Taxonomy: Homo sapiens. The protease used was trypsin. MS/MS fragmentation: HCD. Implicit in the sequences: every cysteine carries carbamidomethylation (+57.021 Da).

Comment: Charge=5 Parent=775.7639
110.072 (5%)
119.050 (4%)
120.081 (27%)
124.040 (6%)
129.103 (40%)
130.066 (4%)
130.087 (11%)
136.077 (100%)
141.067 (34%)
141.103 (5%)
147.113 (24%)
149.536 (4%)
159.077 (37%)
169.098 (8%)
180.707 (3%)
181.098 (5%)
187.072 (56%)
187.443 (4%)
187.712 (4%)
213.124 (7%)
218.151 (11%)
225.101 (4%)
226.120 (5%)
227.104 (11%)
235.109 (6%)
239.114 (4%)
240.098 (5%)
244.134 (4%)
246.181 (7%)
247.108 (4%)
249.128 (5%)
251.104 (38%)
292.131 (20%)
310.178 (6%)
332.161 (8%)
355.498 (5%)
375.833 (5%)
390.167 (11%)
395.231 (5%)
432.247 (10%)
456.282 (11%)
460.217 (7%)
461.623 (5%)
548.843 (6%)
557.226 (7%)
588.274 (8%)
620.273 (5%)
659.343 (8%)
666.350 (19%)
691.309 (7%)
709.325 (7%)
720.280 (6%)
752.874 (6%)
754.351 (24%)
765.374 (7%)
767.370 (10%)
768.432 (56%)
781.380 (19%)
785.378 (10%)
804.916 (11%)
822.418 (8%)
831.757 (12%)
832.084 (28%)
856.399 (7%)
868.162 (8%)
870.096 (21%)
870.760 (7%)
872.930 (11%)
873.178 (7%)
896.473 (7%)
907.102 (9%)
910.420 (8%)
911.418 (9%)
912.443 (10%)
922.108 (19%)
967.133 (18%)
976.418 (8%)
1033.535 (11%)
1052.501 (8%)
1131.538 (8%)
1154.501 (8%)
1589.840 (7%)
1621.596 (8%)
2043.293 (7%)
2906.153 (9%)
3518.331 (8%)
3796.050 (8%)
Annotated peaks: 136.077 imm Y, 187.072 b(2), 129.103 y(1)-H2O, 159.077 a(2), 120.081 imm F, 147.113 y(1), 130.087 y(1)-NH3, 218.151 y(2), 804.916 y(13)++, 1033.535 y(9), 912.443 y(23)+++, 976.418 b(9), 659.343 y(11)++, 332.161 internal PAY, 557.226 b(6), 896.473 y(8), 720.280 b(7), 110.072 imm H
Proposed sequence: GESDPAYQQYQDAANNLREDYKFHHTFSTEIAK picked at isotope +1 (probable, 85%)
Chemical formula: C170H245N47O58
Theoretical neutral mass: 3872.7667 Da
Bonds covered: 11 of 32
Measured neutral mass: 3873.783 Da (M+1 peak)